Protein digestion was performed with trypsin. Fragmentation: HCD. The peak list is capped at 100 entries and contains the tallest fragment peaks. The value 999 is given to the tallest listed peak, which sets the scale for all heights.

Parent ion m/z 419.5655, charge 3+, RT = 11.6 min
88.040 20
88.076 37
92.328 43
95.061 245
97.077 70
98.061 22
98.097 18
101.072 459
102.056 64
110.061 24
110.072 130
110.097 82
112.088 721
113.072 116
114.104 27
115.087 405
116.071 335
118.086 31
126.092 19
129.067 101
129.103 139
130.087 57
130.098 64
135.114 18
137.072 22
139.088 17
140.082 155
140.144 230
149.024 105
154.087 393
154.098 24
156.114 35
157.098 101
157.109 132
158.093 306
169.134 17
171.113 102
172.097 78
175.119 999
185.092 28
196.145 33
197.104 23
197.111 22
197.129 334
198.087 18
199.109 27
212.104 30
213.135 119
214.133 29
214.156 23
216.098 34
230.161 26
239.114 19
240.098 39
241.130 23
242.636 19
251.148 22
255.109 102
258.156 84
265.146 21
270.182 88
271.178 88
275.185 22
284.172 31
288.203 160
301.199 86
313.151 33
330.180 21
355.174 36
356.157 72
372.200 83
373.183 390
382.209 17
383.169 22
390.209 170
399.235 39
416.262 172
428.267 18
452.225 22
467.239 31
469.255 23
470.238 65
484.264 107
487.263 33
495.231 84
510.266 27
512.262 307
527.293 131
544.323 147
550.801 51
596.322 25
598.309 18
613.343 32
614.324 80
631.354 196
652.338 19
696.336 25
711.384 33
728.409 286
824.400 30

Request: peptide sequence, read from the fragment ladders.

Precursor neutral mass is 1255.675 Da (m/z 419.5655, charge state 3+).

y ladder, starting at 19.018 for water plus a proton, read from the C-terminus:
y1 175.119: +156.101 = R
y2 288.203: +113.084 = L/I
y3 416.262: +128.059 = Q
y4 544.323: +128.061 = Q
y5 631.354: +87.031 = S
y6 728.409: +97.055 = P
End of the y ladder to MH+: 528.27 = a gap, left open

Beginning at a proton (1.007), read the b ions from the N-terminus:
b2 258.156: +257.149 = perhaps E + K, or R + T (order unknown)
b3 373.183: +115.027 = D

From b 373.183, y 728.409 and the neutral mass: 156.10 = R

These steps get as far as [gap 257.149]DRPSQQLR, leaving the gaps open. L is written for L/I.

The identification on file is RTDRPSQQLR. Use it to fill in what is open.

RT weighs 257.149, for the gap of 257.149.
The whole peptide comes to 1255.675 Da, against 1255.675 measured.

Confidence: 0.99
Ion assignments: immonium D = 88.04, immonium Q = 101.07, immonium R-NH3 = 112.09, y1-H2O+ = 157.11, y1-NH3+ = 158.09, y1+ = 175.12, a2+ = 230.16, b2-NH3+ = 241.13, b2+ = 258.16, b4++ = 265.15, y2-NH3+ = 271.18, y2+ = 288.20, internal PSQ = 313.15, b3-H2O+ = 355.17, b3-NH3+ = 356.16, b3+ = 373.18, y3-NH3+ = 399.24, y3+ = 416.26, internal RPSQ = 469.26, internal TDRP = 470.24, b4-NH3+ = 512.26, y4-NH3+ = 527.29, y4+ = 544.32, y9++ = 550.80, y5-H2O+ = 613.34, y5-NH3+ = 614.32, y5+ = 631.35, b6-NH3+ = 696.34, y6-NH3+ = 711.38, y6+ = 728.41, b7-NH3+ = 824.40